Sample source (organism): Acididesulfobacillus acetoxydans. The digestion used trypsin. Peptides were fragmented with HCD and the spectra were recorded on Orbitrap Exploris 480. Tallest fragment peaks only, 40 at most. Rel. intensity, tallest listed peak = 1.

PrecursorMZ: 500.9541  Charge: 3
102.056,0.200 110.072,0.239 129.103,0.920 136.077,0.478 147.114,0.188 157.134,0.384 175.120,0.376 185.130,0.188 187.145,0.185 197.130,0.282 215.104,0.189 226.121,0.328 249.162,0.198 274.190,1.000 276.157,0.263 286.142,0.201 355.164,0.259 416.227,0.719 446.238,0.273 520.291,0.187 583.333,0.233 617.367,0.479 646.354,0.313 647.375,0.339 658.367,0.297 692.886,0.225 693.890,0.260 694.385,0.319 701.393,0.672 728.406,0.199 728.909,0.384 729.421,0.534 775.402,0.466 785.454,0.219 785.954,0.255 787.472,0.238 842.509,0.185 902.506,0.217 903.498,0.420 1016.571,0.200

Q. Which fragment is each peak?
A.
y1	175.120
y2	274.190
y4	446.238
y6	646.354
y7	775.402
y8	903.498
y9	1016.571
y13^2	701.393
y13-17^2	692.886
b4-17	355.164
a2	129.103
imm E	102.056

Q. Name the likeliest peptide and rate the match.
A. VGNTLLKESIGDVR (prob. 99%)
Probable second peptide in the scan: VDAVTEVLR (2+, m/z 501.29): b2 215.104, b3 286.142, y5 617.367, y7 787.472, y8 902.506